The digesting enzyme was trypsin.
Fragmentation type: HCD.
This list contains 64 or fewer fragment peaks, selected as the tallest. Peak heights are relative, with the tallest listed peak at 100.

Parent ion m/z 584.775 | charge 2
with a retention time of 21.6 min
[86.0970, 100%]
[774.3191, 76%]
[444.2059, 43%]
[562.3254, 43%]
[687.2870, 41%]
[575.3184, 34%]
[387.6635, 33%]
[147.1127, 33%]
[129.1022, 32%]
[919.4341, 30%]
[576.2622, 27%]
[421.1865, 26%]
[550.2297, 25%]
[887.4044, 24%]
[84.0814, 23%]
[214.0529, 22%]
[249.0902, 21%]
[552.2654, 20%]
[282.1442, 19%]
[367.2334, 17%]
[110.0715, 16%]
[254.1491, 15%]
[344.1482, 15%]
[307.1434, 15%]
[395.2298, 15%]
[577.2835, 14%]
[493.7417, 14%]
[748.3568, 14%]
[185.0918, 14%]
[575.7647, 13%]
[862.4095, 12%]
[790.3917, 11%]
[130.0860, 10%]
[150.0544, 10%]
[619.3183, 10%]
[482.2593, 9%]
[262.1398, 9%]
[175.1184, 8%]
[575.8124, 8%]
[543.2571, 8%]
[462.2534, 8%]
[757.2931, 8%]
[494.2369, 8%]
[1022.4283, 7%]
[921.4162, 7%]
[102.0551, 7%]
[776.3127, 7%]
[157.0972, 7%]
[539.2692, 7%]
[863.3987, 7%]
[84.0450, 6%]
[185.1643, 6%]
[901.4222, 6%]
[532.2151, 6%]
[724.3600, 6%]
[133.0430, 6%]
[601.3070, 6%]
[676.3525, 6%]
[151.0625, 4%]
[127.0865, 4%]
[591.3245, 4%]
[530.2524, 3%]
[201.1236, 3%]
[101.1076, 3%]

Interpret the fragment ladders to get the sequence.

Precursor neutral mass is 1167.535 Da (m/z 584.775, charge state 2+).

y series from the C-terminal end, starting value H2O + H+ (19.018):
y1 147.1127: +128.0949 = K
y2 307.1434: +160.0307 = C(+57.02)
y3 421.1865: +114.0431 = N
y4 550.2297: +129.0432 = E
y5 687.2870: +137.0573 = H
y6 774.3191: +87.0321 = S
y7 887.4044: +113.0853 = L/I
Last y ion to MH+: 281.14 = a gap of unknown composition

With a proton (1.007) as the starting point, the b ladder from the N-terminus reads:
b? 282.1442: +281.1369 = a gap of unknown composition
b? 395.2298: +113.0856 = L/I
b? 482.2593: +87.0295 = S
b? 619.3183: +137.0590 = H
b? 748.3568: +129.0385 = E
b? 862.4095: +114.0527 = N
b? 1022.4283: +160.0188 = C(+57.02)
Gap between the last b ion and the whole peptide (MH+, less water): 128.10 = K

Together the steps give <281.1369>LSHENC[Carbamidomethyl]K, with each open stretch written as its mass. Read L as L or I.

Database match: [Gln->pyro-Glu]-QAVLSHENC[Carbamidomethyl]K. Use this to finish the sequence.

[Gln->pyro-Glu]-QAV accounts for the 281.1369 gap (calc. 281.138).
The peptide's calculated mass is 1167.534 Da.

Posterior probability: 99%
What each peak is: imm L/I at 86.0970, y6 at 774.3191, y7(2+) at 444.2059, y5 at 687.2870, y6(2+) at 387.6635, y1 at 147.1127, y1-18 at 129.1022, parent-17(2+) at 576.2622, y3 at 421.1865, y4 at 550.2297, y7 at 887.4044, imm K-17 at 84.0814, b3 at 282.1442, a4 at 367.2334, imm H at 110.0715, a3 at 254.1491, y5(2+) at 344.1482, y2 at 307.1434, b4 at 395.2298, y8(2+) at 493.7417, b7 at 748.3568, parent-18(2+) at 575.7647, b8 at 862.4095, y1-17 at 130.0860, b6 at 619.3183, b5 at 482.2593, y6-17 at 757.2931, b9 at 1022.4283, imm E at 102.0551, a1 at 84.0450, y4-18 at 532.2151, imm C(cam) at 133.0430, b6-18 at 601.3070, a6 at 591.3245, internal LS at 201.1236, imm K at 101.1076